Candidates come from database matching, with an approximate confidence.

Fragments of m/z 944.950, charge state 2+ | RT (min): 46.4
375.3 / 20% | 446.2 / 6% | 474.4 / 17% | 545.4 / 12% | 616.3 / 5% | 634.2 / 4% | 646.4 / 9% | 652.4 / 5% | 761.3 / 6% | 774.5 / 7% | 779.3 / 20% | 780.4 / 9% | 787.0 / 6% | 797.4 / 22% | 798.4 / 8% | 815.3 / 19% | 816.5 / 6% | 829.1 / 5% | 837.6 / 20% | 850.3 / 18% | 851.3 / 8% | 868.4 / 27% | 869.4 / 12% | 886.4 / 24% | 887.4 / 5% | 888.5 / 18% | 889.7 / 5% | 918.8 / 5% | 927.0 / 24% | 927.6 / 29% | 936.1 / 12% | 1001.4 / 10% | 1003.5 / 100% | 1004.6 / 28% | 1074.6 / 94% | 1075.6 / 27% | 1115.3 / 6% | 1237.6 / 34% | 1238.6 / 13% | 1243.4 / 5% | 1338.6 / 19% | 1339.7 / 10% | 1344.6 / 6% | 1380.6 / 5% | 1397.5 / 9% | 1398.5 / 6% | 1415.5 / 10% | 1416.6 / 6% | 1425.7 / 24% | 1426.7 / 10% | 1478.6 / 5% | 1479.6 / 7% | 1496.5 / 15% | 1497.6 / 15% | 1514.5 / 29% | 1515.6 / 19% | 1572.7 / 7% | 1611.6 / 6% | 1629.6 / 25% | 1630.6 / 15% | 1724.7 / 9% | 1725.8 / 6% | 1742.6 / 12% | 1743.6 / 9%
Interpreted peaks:
ion	m/z
y3 +DIK	375.3
y4 +V	474.4
y5 +A	545.4
y6 +T	646.4
y7 +Q	774.5
y8 +N	888.5
y9 +D	1003.5
y10 +A	1074.6
y11 +Y	1237.6
y12 +T	1338.6
y13 +S	1425.7
y14 +F	1572.7
y14^2	787.0
y15^2 +T	837.6
b6	652.4
b7 +Y	815.3
b8 +A	886.4
b9 +D	1001.4
b10 +N	1115.3
b11 +Q	1243.4
b12 +T	1344.6
b13 +A	1415.5
b14 +V	1514.5
b15 +D	1629.6
b4-H2O	446.2
b6-H2O	634.2
b7-H2O	797.4
b8-H2O	868.4
b13-H2O	1397.5
b15-H2O	1611.6
b16-H2O	1724.7
prec-H2O^2	936.1
b7 isotope	816.5
b8-H2O isotope	869.4
b8 isotope	887.4
y8 isotope	889.7
y9 isotope	1004.6
y10 isotope	1075.6
y11 isotope	1238.6
y12 isotope	1339.7
b13 isotope	1416.6
y13 isotope	1426.7
b14 isotope	1515.6
b15 isotope	1630.6
Candidate: SQTFSTYADNQTAVDIK [near certain]
Modified residues: none
Monoisotopic mass: 1887.8850 Da
Bonds covered: 14 of 16
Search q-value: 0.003
Measured neutral mass: 1887.885 Da

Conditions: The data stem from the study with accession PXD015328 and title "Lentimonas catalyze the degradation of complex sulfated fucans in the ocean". Sample conditions: organism: Lentimonas sp; material: cells; extract: soluble proteins, in-gel tryptic digest. Digestion of the proteins employed trypsin. MS/MS on LTQ Orbitrap, fragmentation by CID. Fragment tolerance: 0.5 m/z.